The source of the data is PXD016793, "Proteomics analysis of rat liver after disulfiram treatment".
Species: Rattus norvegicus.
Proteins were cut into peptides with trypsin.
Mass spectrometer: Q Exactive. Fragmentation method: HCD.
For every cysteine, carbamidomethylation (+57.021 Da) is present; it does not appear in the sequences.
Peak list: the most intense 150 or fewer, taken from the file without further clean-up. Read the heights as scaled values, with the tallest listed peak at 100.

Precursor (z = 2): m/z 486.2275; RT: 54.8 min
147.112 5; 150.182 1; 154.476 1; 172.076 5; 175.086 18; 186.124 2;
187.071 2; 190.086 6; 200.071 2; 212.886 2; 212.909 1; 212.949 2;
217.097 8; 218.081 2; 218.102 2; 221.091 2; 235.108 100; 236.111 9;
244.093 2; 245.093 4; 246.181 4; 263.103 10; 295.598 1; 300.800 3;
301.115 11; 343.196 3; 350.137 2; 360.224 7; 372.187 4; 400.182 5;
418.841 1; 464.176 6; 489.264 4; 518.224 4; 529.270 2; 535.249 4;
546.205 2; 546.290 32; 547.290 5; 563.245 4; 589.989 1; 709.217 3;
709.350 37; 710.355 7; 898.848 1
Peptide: DFYGENVK, probability 0.99
Chemical formula: C44H62N10O15
Calculated monoisotopic mass: 970.4396 Da
Error: +0.9 ppm
Bond coverage: 6 of 7
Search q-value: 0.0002
From protein: Aldehyde dehydrogenase family 3 member A2 (Aldh3a2, P30839)
Position in protein: 267-274
Species: Rattus norvegicus
Observed mass: 970.440 Da
Stretches of unproven order: D1-F2
Assignments: y1 at 147.112 | int GE at 187.071 | int YG at 221.091 | a2 at 235.108 | a2 isotope at 236.111 | int EN at 244.093 | b2-H2O at 245.093 | y2 at 246.181 | b2 at 263.103 | int GEN at 301.115 | y3-NH3 at 343.196 | int YGE at 350.137 | y3 at 360.224 | int GENV at 400.182 | int YGEN at 464.176 | y4 at 489.264 | y5 at 546.290 | y5 isotope at 547.290 | y6 at 709.350 | y6 isotope at 710.355